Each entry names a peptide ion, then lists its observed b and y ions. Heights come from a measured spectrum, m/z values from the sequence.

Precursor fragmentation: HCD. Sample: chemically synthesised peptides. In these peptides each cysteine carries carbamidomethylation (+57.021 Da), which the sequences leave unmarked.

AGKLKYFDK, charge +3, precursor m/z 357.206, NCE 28
129.07	11	b2
147.11	100	y1
257.16	8	b3
262.14	31	y2
370.24	19	b4
407.23	12	y6(2+)
409.21	40	y3
471.28	19	y7(2+)
499.79	75	y8(2+)
572.27	49	y4
700.37	34	y5
813.45	50	y6

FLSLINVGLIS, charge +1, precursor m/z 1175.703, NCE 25
219.13	4	y2
261.16	8	b2
348.19	12	b3
389.24	3	y4
461.28	34	b4
488.31	4	y5
574.36	30	b5
602.35	26	y6
688.40	29	b6
715.43	8	y7
787.47	100	b7
844.49	53	b8
957.58	91	b9
1070.66	53	b10

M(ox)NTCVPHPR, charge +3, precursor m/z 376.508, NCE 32
175.12	17	y1
205.12	7	y3(2+)
253.65	27	y4(2+)
262.09	13	b2
272.17	65	y2
303.18	4	y5(2+)
363.13	4	b3
383.19	2	y6(2+)
409.23	18	y3
506.28	100	y4
605.35	12	y5
765.38	5	y6

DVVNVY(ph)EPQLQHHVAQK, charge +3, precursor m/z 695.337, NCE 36
147.11	16	y1
215.10	100	b2
275.17	12	y2
314.17	17	b3
346.21	32	y3
428.21	9	b4
445.28	15	y4
527.28	4	b5
544.80	2	y9(2+)
582.34	27	y5
593.33	66	y10(2+)
657.85	6	y11(2+)
719.39	22	y6
779.36	19	y12(2+)
828.90	9	y13(2+)
847.45	14	y7
885.92	8	y14(2+)
935.45	3	y15(2+)
960.54	20	y8
1088.60	3	y9
1185.65	40	y10
1314.69	5	y11
1557.72	2	y12

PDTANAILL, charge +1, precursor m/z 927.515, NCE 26
213.09	2	b2
314.13	13	b3
385.17	16	b4
499.21	18	b5
543.35	2	y5
570.25	85	b6
683.34	100	b7
796.42	52	b8